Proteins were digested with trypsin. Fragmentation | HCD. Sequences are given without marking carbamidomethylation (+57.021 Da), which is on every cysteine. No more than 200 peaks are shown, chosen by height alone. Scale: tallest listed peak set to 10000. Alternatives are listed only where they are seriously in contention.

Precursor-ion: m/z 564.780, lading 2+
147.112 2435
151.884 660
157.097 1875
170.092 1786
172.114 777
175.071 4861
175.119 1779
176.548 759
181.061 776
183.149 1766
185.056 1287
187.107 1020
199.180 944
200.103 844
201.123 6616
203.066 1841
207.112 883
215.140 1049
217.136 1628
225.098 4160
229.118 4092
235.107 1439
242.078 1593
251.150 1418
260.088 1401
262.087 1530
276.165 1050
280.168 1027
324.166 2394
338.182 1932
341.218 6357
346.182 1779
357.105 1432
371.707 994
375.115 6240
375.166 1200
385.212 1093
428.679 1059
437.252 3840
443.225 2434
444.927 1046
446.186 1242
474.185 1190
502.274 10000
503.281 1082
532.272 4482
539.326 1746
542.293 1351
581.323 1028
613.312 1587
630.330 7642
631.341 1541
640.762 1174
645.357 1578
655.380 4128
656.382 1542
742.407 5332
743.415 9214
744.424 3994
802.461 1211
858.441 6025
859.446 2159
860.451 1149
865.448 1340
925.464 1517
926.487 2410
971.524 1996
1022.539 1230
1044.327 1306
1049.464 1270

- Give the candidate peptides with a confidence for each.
  DSGDVLVSHIS
Probability: 0.99

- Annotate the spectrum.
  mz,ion
443.225,y4+
542.293,y5+
655.380,y6+
926.487,y9+
203.066,b2+
260.088,b3+
375.115,b4+
474.185,b5+
201.123,y2-H2O+
338.182,y3-H2O+
185.056,b2-H2O+
242.078,b3-H2O+
357.105,b4-H2O+
175.071,a2+
446.186,a5+
324.166,int. VSH
437.252,int. LVSH
656.382,y6+ isotope

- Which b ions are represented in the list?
  b2, b3, b4 and b5.

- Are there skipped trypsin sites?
  None.